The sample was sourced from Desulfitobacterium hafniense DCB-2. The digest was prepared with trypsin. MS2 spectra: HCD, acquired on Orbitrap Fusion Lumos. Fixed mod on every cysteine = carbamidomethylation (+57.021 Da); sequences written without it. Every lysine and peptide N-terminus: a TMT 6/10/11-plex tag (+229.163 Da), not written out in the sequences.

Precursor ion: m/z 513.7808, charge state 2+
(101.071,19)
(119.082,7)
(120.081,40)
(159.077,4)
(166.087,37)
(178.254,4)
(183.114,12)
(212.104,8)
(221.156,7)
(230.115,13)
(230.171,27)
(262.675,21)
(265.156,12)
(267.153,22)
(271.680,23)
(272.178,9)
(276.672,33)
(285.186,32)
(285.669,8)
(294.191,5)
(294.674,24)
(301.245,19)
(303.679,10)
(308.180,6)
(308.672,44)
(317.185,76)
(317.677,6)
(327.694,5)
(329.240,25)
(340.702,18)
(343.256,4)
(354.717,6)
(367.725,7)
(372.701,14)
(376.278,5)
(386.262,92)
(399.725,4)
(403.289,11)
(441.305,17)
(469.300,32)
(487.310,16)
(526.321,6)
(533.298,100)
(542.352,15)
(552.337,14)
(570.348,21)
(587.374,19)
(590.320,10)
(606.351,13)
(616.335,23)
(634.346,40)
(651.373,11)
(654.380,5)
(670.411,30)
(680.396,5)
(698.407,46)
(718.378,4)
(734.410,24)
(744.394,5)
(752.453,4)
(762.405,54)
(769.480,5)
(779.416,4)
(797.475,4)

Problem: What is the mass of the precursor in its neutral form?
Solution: The expression (m/z − 1.00728) × 2 evaluates to 1025.547 Da.

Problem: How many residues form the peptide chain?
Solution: It contains 7 residues.

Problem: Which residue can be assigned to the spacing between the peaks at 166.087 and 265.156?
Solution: A gap of 99.069 fits valine (V), residue mass 99.068.

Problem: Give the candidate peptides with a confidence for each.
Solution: VGM(ox)TQVF
Confidence: 0.99

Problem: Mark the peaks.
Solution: 166.09 -> y1, 265.16 -> y2, 329.24 -> b1, 386.26 -> b2, 533.30 -> b3, 634.35 -> b4, 762.41 -> b5, 469.30 -> b3-CH4SO, 570.35 -> b4-CH4SO, 616.34 -> b4-H2O, 698.41 -> b5-CH4SO, 744.39 -> b5-H2O, 797.48 -> b6-CH4SO, 301.25 -> a1, 606.35 -> a4, 734.41 -> a5, 101.07 -> imm Q, 120.08 -> imm F, 230.17 -> cleaved tag

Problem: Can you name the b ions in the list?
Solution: b1, b2, b3, b4 and b5.

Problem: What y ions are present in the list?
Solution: y1 and y2.

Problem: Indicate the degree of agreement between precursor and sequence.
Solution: From the calculated m/z, 513.7782, an error of +5.0 ppm follows.